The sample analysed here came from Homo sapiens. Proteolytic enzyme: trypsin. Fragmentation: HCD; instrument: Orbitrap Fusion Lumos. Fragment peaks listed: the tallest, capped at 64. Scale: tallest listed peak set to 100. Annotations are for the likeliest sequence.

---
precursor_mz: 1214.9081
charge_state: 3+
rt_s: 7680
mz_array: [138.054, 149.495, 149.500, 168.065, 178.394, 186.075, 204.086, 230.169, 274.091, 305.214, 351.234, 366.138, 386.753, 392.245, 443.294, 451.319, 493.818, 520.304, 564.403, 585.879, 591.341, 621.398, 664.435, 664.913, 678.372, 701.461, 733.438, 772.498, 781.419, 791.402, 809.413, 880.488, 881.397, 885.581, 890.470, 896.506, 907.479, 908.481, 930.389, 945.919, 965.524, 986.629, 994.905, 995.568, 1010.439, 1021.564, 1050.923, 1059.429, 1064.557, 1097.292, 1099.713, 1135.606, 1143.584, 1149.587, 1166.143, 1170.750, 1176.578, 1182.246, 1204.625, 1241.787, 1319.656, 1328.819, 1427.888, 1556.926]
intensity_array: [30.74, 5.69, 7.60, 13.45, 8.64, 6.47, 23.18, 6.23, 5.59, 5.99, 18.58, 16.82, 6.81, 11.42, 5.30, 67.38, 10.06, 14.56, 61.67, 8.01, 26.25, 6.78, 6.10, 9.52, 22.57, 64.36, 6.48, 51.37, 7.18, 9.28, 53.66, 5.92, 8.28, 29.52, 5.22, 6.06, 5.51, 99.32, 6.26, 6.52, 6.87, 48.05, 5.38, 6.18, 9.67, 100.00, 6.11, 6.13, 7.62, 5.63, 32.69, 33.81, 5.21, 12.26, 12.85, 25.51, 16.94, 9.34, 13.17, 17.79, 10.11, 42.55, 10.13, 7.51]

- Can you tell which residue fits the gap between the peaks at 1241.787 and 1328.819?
  With a residue mass of 87.032, serine (S) matches the gap of 87.032.

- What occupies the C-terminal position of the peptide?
  K, lysine.

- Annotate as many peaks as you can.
  y_1 +K[+304.2071] (451.319) | y_2 +L (564.403) | y_3 +H (701.461) | y_3²⁺ (351.234) | y_4 +A (772.498) | y_4²⁺ (386.753) | y_5 +L (885.581) | y_5²⁺ (443.294) | y_6 +T (986.629) | y_6²⁺ (493.818) | y_7 +L (1099.713) | y_8 +A (1170.750) | y_8²⁺ (585.879) | y_9 +A (1241.787) | y_9²⁺ (621.398) | y_10 +S (1328.819) | y_10²⁺ (664.913) | y_11 +V (1427.888) | y_12 +E (1556.926) | y_15²⁺ +DEE (965.524) | b_1 +[+304.2071]-S (392.245) | b_2 +Q (520.304) | b_3 +A (591.341) | b_4 +S (678.372) | b_5 +M (809.413) | b_6 +V (908.481) | b_7 +I (1021.564) | b_8 +N (1135.606) | y_17-H3PO4²⁺ (1064.557) | b_5-H2O (791.402) | b_6-H2O (890.470) | b_9-H3PO4 (1204.625) | b_10-H3PO4 (1319.656) | a_5 (781.419) | a_6 (880.488) | prec-H3PO4³⁺ (1182.246) | tag ion (305.214)

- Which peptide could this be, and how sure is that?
  [+304.2071]-SQASMVINS[+79.9663]DT[+79.9663]DDEEEVSAALTLAHLK[+304.2071] [99%]